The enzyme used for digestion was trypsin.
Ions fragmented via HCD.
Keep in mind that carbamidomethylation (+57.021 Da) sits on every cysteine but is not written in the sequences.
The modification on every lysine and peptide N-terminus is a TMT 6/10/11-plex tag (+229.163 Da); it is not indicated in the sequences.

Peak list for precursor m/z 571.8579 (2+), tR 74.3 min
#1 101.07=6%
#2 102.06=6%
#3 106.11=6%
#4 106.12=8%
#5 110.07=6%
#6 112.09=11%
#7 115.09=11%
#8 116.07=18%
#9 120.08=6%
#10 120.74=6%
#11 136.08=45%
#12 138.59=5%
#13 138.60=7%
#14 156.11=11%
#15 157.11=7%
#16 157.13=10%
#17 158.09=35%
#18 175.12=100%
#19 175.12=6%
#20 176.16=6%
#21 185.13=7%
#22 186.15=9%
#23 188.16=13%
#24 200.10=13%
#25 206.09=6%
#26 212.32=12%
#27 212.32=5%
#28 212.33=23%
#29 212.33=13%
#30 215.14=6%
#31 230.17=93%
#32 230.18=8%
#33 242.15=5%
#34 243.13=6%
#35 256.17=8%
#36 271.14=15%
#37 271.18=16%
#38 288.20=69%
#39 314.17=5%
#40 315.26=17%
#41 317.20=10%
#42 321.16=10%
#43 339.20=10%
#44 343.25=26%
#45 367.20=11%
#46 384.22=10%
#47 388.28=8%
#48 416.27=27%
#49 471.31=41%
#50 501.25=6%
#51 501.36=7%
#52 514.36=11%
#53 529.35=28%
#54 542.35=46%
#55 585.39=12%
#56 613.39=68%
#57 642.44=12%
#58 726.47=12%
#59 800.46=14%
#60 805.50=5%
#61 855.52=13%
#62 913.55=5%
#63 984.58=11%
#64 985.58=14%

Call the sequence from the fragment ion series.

With m/z 571.8579 and charge 2+, the precursor has a neutral mass of 1141.701 Da.

Starting from water plus a proton (19.018), the y series reads from the C-terminus:
y1 175.12: +156.10 = R
y2 288.20: +113.08 = L/I
y? 800.46: +512.26 = residues left unassigned
Step from the last y ion to MH+: 342.25 = L/I with the terminal +229.16

In the b series, reading runs from the N-terminus and begins at a proton (1.007):
b1 343.25: +342.24 = L/I with the terminal +229.16
b2 471.31: +128.06 = Q
b3 542.35: +71.04 = A
b4 613.39: +71.04 = A
b5 726.47: +113.08 = L/I
b6 855.52: +129.05 = E
From the last b ion up to MH+ less water: 269.18 = maybe L/I + R; order not shown

Result: LQAAIELR, 1141.702 Da (calculated). Telling L from I takes more than these masses.

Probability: 99%
What each peak is: imm Q 101.07; imm E 102.06; imm R-NH3 112.09; y1-H2O 157.11; internal AI-CO 157.13; y1-NH3 158.09; y1 175.12; internal AI 185.13; internal QA 200.10; internal IE-CO 215.14; tag ion 230.17; internal IE 243.13; internal AAI 256.17; internal QAA 271.14; y2-NH3 271.18; y2 288.20; internal AIE 314.17; a1 315.26; b1 343.25; internal QAAI 384.22; b2 471.31; a3 514.36; b3 542.35; a4 585.39; b4 613.39; b5 726.47; y7 800.46; b6 855.52